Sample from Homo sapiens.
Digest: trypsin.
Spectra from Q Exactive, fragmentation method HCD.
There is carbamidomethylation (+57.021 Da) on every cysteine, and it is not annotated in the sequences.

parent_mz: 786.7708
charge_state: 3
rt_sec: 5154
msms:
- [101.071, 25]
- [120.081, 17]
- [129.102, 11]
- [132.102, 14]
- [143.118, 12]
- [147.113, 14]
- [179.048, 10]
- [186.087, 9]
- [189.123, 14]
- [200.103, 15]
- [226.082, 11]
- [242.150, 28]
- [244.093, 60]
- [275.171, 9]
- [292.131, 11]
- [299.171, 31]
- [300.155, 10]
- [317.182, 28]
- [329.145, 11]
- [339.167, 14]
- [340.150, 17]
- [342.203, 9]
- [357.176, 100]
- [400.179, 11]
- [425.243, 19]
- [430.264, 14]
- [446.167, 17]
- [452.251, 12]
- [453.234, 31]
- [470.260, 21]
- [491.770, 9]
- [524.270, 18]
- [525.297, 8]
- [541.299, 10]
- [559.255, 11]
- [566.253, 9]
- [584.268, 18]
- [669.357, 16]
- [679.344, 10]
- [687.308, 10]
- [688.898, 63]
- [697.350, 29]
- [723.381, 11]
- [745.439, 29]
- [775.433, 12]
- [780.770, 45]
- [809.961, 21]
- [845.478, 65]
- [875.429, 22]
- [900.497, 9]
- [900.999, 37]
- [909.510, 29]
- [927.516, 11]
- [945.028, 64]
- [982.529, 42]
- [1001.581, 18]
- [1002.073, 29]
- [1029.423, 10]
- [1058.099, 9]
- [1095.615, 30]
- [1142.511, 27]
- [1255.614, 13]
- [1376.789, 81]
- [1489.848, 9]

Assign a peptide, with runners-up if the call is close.
QDLLAQAELPAILHTELNLQK
Posterior probability: 0.99
Could also be: none

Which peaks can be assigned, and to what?
101.071  a1
129.102  y1-H2O
147.113  y1
200.103  internal-AQ
226.082  b2-H2O
242.150  internal-LQ
244.093  b2
275.171  y2
329.145  internal-QAE
339.167  b3-H2O
340.150  b3-NH3
342.203  internal-DLL
357.176  b3
452.251  b4-H2O
453.234  b4-NH3
470.260  b4
491.770  y8++
524.270  b5-NH3
541.299  b5
669.357  b6
688.898  y12++
745.439  y13++
780.770  parent-H2O+++
809.961  y14++
845.478  y7
900.497  y16-H2O++
900.999  y16-NH3++
909.510  y16++
945.028  y17++
982.529  b9
1095.615  y9
1376.789  b13